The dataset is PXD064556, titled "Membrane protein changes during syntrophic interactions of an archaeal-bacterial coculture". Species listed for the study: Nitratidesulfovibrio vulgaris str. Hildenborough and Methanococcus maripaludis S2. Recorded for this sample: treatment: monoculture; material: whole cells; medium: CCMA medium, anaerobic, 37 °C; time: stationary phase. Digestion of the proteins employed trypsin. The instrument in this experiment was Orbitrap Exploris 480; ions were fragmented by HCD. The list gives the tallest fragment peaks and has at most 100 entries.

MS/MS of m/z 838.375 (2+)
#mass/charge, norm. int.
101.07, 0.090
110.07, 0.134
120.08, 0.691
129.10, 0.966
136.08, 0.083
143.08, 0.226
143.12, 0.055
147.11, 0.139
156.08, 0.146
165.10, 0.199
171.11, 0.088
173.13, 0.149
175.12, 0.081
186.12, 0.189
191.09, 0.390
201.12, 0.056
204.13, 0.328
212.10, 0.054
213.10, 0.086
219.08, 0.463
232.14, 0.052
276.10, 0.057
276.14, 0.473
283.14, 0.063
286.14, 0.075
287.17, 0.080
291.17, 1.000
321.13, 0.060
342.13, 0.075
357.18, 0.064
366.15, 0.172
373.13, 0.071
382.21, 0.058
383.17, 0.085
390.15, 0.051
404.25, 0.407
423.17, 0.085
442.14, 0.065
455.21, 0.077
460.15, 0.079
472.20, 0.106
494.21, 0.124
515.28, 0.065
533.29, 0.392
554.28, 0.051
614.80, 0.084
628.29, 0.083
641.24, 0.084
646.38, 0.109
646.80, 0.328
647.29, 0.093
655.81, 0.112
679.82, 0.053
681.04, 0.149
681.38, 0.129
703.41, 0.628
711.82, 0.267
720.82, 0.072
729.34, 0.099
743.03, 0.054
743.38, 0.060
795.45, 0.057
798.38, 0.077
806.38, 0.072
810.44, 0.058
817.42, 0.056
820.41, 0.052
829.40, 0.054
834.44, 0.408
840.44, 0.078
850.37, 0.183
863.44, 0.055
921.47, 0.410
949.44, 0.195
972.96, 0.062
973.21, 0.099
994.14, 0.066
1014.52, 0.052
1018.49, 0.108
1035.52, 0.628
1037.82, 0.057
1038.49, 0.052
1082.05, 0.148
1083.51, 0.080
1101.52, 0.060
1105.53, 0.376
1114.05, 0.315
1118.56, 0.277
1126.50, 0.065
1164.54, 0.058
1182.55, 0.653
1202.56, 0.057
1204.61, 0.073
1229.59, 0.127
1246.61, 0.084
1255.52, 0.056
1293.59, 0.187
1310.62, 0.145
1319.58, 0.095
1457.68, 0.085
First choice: SMFQM[Oxidation]NSMGLEISGK
Match confidence: strong
Modifications: oxidation on M5
Formula: C69H114N18O24S3
Backbone bonds with an ion: 13 of 14
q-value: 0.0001
Species: Methanococcus maripaludis
Neutral mass: 1674.735 Da
Order taken from the database: S1-M2
Fragment matches:
- Imm-Q, 101.07
- Imm-F, 120.08
- y1-H2O, 129.10
- int GL-CO, 143.12
- y1, 147.11
- int GL, 171.11
- int IS-CO, 173.13
- y2-H2O, 186.12
- a2, 191.09
- int IS, 201.12
- y2, 204.13
- b2, 219.08
- int QM[Oxidation], 276.10
- int FQ, 276.14
- y3, 291.17
- b3, 366.15
- int QM[Oxidation]N, 390.15
- y4, 404.25
- int FQM[Oxidation], 423.17
- b4, 494.21
- y5-H2O, 515.28
- y5, 533.29
- b5, 641.24
- y6, 646.38
- y12-H2O^2, 646.80
- y12-NH3^2, 647.29
- y12^2, 655.81
- y7, 703.41
- y13-NH3^2, 720.82
- y13^2, 729.34
- parent-CH4SO^2, 806.38
- y8-NH3, 817.42
- y8, 834.44
- y9, 921.47
- y10-NH3, 1018.49
- y10, 1035.52
- y11-CH4SO, 1118.56
- y11-H2O, 1164.54
- y11, 1182.55
- y12-CH4SO, 1246.61
- y12-NH3, 1293.59
- y12, 1310.62
- y13, 1457.68